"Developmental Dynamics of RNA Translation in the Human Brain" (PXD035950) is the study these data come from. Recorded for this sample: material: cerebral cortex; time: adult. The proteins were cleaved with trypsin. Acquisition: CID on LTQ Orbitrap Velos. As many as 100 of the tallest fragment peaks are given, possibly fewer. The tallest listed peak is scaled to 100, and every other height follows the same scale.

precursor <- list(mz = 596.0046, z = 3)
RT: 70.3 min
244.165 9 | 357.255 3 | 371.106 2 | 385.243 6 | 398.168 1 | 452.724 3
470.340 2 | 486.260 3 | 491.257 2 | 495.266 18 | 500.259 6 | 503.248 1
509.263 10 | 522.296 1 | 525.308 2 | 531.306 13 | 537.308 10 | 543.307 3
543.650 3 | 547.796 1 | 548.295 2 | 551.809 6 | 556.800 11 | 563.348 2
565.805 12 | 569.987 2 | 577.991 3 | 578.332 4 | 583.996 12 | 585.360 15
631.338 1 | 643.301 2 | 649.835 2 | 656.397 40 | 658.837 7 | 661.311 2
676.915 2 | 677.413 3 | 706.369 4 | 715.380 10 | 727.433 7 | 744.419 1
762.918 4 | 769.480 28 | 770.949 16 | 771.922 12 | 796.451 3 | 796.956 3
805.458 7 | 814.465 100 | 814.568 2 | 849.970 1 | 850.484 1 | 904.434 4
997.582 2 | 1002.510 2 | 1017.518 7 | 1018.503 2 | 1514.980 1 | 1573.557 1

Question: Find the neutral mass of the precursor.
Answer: 1784.992 Da, found by subtracting 1.00728 from the m/z and multiplying the difference by 3.

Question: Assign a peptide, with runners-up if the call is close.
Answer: SASSTNLKDILADLIPK
ID confidence: 99%

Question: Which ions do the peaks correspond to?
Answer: 244.165 is y2 | 385.243 is y7++ | 452.724 is b9++ | 500.259 is b10-H2O++ | 509.263 is b10++ | 556.800 is b11-H2O++ | 563.348 is y10++ | 565.805 is b11++ | 585.360 is y5 | 643.301 is b7-H2O | 649.835 is b13-H2O++ | 656.397 is y6 | 658.837 is b13++ | 661.311 is b7 | 676.915 is y12++ | 677.413 is y12++ M+1 | 706.369 is b14-H2O++ | 715.380 is b14++ | 727.433 is y13++ | 762.918 is b15-H2O++ | 769.480 is y7 | 770.949 is y14++ | 771.922 is b15++ | 805.458 is y15-H2O++ | 814.465 is y15++ | 904.434 is b9 | 997.582 is y9 | 1017.518 is b10

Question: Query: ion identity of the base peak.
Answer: m/z 814.465 is identified as y15++, representing the last 15 residues (SSTNLKDILADLIPK), charge 2+.

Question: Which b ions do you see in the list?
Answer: b7, b9, b10, b11, b13, b14 and b15.

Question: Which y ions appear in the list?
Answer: y2, y5, y6, y7, y9, y10, y12, y13, y14 and y15.